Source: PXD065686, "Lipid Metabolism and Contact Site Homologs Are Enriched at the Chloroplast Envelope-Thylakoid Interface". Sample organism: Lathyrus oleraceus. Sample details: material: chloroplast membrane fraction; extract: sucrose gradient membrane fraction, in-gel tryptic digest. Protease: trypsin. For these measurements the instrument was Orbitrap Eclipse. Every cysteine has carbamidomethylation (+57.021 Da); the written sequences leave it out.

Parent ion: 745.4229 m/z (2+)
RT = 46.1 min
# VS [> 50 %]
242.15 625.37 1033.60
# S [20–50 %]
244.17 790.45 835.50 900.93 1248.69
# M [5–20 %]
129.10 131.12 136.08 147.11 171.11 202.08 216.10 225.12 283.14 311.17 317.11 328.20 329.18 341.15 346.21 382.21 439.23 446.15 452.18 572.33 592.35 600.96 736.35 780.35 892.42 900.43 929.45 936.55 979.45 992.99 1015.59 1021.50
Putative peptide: LQSQPTPLPGQVPK (99%)
Modified residues: none
Theoretical neutral mass: 1488.8300 Da
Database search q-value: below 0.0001
Protein: Mitochondrial carnitine/acylcarnitine carrier-like protein (KIW84_023946, A0A9D5B751)
Species: Pisum sativum
Precursor neutral mass: 1488.831 Da
Order not shown by the fragments: L1-Q2, P7-L8, P9-V12
Ions assigned: 129.10 [y1-18], 147.11 [y1], 216.10 [internal-QS], 225.12 [b2-17], 242.15 [b2], 244.17 [y2], 283.14 [internal-PGQ], 311.17 [b3-18], 329.18 [b3], 382.21 [internal-PGQV], 439.23 [b4-18], 572.33 [y11-18^2], 592.35 [internal-PLPGQV], 625.37 [y6], 835.50 [y8], 936.55 [y9], 1015.59 [y10-18], 1033.60 [y10], 1248.69 [y12]